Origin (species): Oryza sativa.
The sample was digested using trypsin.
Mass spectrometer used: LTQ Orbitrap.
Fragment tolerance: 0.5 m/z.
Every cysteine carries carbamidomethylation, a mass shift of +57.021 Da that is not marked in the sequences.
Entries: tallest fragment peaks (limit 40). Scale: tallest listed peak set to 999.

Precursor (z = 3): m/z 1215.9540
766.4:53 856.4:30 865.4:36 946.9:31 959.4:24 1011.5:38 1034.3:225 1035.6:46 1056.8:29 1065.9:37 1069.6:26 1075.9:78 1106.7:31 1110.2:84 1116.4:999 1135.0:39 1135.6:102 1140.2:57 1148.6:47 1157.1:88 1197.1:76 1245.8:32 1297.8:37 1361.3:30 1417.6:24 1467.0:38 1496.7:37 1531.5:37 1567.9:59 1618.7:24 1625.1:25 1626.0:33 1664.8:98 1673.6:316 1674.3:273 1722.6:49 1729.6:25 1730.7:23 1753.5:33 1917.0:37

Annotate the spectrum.
- y(15)^2+, 766.4
- y(17)-H2O^2+, 856.4
- y(17)^2+, 865.4
- y(18)^2+, 946.9
- y(10), 1034.3
- b(19)^2+, 1106.7
- y(31)-H2O^3+, 1110.2
- y(31)^3+, 1116.4
- y(11), 1135.6
- y(21)^2+, 1140.2
- b(23)-H2O^2+, 1297.8
- y(27)^2+, 1467.0
- b(13), 1496.7
- y(29)^2+, 1567.9
- y(31)-H2O^2+, 1664.8
- y(31)^2+, 1673.6
- b(16), 1917.0

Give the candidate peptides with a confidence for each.
WIPDSDVITQVIEEKYPTPSLVTPPEYASVGSK
Match confidence: 0.99

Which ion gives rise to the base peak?
That peak, m/z 1116.4, is y(31)^3+: the last 31 residues (PDSDVITQVIEEKYPTPSLVTPPEYASVGSK), charge 3+.

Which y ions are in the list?
y10, y11, y15, y17, y18, y21, y27, y29 and y31.

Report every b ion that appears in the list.
b13, b16 and b19.

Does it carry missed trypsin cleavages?
Yes, 1: after K15.